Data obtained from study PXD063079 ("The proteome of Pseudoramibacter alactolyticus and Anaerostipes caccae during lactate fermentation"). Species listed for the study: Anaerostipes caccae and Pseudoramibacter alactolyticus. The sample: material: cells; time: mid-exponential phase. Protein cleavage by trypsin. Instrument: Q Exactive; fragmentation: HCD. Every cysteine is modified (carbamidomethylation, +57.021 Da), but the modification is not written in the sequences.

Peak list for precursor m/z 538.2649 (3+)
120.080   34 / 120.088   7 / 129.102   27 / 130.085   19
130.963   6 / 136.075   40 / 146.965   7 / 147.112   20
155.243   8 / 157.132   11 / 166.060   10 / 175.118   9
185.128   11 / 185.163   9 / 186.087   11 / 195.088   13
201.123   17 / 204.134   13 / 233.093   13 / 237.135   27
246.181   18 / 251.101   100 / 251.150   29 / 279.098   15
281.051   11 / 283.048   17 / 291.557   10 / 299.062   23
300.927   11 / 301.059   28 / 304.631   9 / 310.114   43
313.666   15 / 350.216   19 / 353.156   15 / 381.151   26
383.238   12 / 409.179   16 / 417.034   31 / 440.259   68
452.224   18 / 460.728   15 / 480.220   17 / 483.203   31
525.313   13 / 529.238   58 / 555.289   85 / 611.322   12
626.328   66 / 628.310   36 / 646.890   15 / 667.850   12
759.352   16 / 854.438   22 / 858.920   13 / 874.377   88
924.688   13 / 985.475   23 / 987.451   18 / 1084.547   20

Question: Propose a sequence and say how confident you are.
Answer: DYIHVMDLADGHVK - 99%

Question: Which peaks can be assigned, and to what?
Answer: a2 (251.101), b7 (874.377), y5 (555.289), y4 (440.259), y6 (626.328), b4 (529.238), DGH internal (310.114), imm. Y (136.075), b5 (628.310), HVMD internal (483.203), IH internal (251.150), HV internal (237.135), y1-H2O (129.102), ADGH internal (381.151), y9 (985.475), y8 (854.438), y1 (147.112), y10 (1084.547), IHV internal (350.216), y1-NH3 (130.085), y2 (246.181), b8 (987.451), b6 (759.352), b2 (279.098), y6++ (313.666), GH internal (195.088), y12++ (667.850), y3 (383.238), LA internal (185.128), LA-CO internal (157.132)